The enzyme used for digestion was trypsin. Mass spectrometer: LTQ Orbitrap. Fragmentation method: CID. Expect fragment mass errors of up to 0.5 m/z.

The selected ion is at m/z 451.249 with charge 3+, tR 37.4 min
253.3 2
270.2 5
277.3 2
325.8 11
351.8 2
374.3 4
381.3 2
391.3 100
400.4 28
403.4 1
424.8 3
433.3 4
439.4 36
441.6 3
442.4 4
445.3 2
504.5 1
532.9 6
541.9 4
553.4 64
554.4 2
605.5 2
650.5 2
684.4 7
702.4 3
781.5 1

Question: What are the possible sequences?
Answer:
1) LRPGEPPTTANAK - 0.99

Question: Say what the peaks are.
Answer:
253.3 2 ?
270.2 5 b2+
277.3 2 ?
325.8 11 b6++
351.8 2 y7++
374.3 4 b7++
381.3 2 ?
391.3 100 y8-H2O++
400.4 28 y8++
403.4 1 ?
424.8 3 b8++
433.3 4 ?
439.4 36 ?
441.6 3 ?
442.4 4 ?
445.3 2 ?
504.5 1 ?
532.9 6 y11-H2O++
541.9 4 y11++
553.4 64 b5+
554.4 2 b5+ iso1
605.5 2 y6+
650.5 2 b6+
684.4 7 ?
702.4 3 y7+
781.5 1 ?

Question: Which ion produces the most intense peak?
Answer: The peak at m/z 391.3 comes from y8-H2O++, that is, the last 8 residues (PPTTANAK), charge 2+ after loss of water.